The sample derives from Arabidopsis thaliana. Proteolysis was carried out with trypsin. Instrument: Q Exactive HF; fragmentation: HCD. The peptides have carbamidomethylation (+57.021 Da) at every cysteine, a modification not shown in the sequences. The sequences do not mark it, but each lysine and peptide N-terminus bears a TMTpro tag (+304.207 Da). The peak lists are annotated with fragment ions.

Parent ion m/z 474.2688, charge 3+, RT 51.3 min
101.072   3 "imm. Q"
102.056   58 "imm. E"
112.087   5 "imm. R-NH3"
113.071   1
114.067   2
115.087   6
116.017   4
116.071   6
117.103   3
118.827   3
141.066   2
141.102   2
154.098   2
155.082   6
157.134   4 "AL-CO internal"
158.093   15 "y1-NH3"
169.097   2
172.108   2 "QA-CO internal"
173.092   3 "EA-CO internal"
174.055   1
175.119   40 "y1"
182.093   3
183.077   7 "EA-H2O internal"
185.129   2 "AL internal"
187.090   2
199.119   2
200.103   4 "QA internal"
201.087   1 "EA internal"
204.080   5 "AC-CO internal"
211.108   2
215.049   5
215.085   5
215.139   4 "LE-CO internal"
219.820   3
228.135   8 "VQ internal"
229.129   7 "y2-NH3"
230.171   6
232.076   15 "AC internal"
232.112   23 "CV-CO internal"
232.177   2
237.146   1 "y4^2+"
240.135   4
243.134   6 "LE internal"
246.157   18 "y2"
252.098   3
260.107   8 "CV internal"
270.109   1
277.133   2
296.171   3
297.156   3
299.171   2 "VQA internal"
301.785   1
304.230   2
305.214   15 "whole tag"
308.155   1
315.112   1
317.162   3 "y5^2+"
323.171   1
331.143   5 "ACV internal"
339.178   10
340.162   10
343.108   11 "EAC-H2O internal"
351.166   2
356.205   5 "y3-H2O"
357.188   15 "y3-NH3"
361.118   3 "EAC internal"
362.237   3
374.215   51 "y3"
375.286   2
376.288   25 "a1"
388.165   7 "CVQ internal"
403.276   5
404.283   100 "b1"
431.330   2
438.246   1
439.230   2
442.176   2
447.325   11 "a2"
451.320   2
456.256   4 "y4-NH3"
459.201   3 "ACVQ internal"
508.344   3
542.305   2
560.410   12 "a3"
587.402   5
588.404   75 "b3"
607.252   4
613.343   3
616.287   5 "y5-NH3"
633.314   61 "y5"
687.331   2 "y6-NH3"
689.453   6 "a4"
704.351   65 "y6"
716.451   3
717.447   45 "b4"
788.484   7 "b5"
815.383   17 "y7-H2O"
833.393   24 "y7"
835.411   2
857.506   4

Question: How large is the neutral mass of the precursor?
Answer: 1419.785 Da = 3 × (m/z − 1.00728).

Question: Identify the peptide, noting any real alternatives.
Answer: VALEACVQAR
Conf.: 99%
Also possible: none

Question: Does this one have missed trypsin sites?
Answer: No, none.

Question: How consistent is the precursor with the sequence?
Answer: Taking 474.2682 as the calculated m/z, the error equals +1.2 ppm.